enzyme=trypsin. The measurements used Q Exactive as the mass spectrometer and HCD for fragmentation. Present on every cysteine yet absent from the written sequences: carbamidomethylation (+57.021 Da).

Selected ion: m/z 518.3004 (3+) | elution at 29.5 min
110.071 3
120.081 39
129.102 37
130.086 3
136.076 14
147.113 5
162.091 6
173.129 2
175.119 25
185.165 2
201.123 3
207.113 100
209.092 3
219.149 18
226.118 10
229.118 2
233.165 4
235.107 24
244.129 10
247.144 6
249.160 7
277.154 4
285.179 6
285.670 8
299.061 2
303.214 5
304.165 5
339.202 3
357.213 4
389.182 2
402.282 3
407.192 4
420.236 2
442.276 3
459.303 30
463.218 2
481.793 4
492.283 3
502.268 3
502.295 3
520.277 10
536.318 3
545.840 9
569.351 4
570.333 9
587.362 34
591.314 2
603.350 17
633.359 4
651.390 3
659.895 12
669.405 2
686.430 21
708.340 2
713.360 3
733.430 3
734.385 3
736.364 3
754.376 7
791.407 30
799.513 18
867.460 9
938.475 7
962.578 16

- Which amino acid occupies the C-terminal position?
  Residue: arginine (R).

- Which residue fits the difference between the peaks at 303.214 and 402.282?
  Here the gap is 99.068, a match for valine (V) with its residue mass of 99.068.

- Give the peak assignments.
  y1: 175.119
y2: 303.214
y3: 402.282
y4: 459.303
y5: 587.362
y6: 686.430
y7: 799.513
y8: 962.578
y8++: 481.793
y9++: 545.840
y10++: 603.350
y11++: 659.895
y12++: 733.430
b2: 235.107
b4: 463.218
b5: 591.314
b6: 754.376
b7: 867.460
y4-NH3: 442.276
y5-NH3: 570.333
y5-NH3++: 285.670
y6-NH3: 669.405
b6-H2O: 736.364
a2: 207.113
internal-LD-CO: 201.123
internal-LD: 229.118
internal-DK: 244.129
internal-YL-CO: 249.160
internal-YL: 277.154
internal-LDK: 357.213
internal-DKY: 407.192
internal-LDKY: 520.277
imm(F): 120.081
imm(Y): 136.076

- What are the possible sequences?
  1. SFLDKYLVQGVKR, 0.99